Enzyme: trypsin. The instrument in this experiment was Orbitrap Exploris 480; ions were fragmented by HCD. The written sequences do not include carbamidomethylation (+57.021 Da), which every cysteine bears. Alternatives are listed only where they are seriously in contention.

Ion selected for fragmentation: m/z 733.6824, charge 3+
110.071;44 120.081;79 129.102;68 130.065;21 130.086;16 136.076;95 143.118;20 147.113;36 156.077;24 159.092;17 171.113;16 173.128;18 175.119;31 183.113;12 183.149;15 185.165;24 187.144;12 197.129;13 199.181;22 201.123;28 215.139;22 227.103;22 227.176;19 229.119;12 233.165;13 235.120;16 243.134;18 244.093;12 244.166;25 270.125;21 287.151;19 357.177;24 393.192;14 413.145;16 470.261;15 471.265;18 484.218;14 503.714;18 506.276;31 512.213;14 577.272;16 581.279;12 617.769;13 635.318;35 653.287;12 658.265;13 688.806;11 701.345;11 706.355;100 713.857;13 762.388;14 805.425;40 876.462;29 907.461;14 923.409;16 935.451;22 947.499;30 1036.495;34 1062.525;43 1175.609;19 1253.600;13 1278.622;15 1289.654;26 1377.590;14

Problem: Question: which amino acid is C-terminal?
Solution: R (arginine).

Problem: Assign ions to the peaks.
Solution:
175.12 → y1
393.19 → y3
506.28 → y4
635.32 → y5
706.36 → y6
805.43 → y7
876.46 → y8
947.50 → y9
1062.53 → y10
1175.61 → y11
1289.65 → y12
713.86 → y13(2+)
762.39 → y14(2+)
413.15 → b3-NH3
512.21 → b4-NH3
658.27 → b5-H2O
503.71 → b8-H2O(2+)
617.77 → b10-H2O(2+)
653.29 → b11-H2O(2+)
1377.59 → b12-NH3
688.81 → b12-H2O(2+)
287.15 → a2
143.12 → int. AV-CO
171.11 → int. AV
201.12 → int. ID-CO
215.14 → int. EI-CO
229.12 → int. ID
235.12 → int. PH
243.13 → int. EI
357.18 → int. DAAV
577.27 → int. PHNID
110.07 → H immonium
159.09 → W immonium

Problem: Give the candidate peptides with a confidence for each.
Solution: QWDVM[Oxidation]PHNIDAAVAEIMSR (prob. 99%)

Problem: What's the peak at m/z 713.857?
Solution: The peak at m/z 713.857 is assigned to y13(2+), which represents the last 13 residues (HNIDAAVAEIMSR), charge 2+.

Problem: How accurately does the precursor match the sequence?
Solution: By calculation the m/z is 733.6822, which means an error of +0.2 ppm.

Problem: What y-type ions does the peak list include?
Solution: y1, y3, y4, y5, y6, y7, y8, y9, y10, y11, y12, y13 and y14.

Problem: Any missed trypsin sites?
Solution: No missed cleavages.